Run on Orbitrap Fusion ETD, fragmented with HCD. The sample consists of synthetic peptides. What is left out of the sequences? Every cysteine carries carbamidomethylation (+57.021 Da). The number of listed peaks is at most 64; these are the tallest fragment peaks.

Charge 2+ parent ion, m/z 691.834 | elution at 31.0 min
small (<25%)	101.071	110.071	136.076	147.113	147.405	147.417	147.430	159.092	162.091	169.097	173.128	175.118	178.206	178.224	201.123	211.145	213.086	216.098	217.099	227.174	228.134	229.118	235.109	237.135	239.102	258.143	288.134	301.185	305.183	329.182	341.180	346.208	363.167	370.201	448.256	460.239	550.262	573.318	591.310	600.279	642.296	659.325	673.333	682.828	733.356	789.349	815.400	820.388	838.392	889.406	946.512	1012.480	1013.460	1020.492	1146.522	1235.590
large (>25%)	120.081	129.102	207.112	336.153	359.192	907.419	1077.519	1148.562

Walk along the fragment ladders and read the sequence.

The neutral mass calculated from the precursor m/z 691.834 and charge 2+ is 1381.653 Da.

We read the y series from the C-terminus, starting from water plus a proton (19.018):
y1 147.113: +128.095 = K
y3 359.192: +212.079 = perhaps D + P (order unknown)
y4 460.239: +101.047 = T
y5 573.318: +113.079 = L/I
y6 733.356: +160.038 = C(+57.02)
y7 820.388: +87.032 = S
y8 907.419: +87.031 = S
y9 1020.492: +113.073 = L/I
y10 1077.519: +57.027 = G
y11 1148.562: +71.043 = A
y12 1235.590: +87.028 = S
Step from the last y ion to MH+: 147.07 = F

Stepping through the b ions from the N-terminus, beginning from a proton (1.007):
b2 235.109: +234.102 = perhaps A + Y, or F + S, or H + P (order unknown)
b 363.167: +128.058 = perhaps Q, or A + G (order unknown)

Together the steps give FSAGLSSCLT<212.079>K, with each open stretch written as its mass. L is written for L/I.

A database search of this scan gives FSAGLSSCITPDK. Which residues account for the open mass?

The gap of 212.079 is PD, calculated 212.080.
Calculated mass 1381.655 Da; observed 1381.653 Da.

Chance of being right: 0.99
Peaks accounted for: 120.08 immonium F | 129.10 y1-H2O | 147.11 y1 | 173.13 internal LS-CO | 201.12 internal LS | 207.11 a2 | 213.09 internal PD | 216.10 internal SAG | 217.10 b2-H2O | 235.11 b2 | 258.14 internal GLS | 288.13 b3-H2O | 329.18 internal SAGL | 341.18 y3-H2O | 359.19 y3 | 363.17 b4 | 460.24 y4 | 573.32 y5 | 682.83 p-H2O(2+) | 733.36 y6 | 820.39 y7 | 889.41 y8-H2O | 907.42 y8 | 1020.49 y9 | 1077.52 y10 | 1148.56 y11 | 1235.59 y12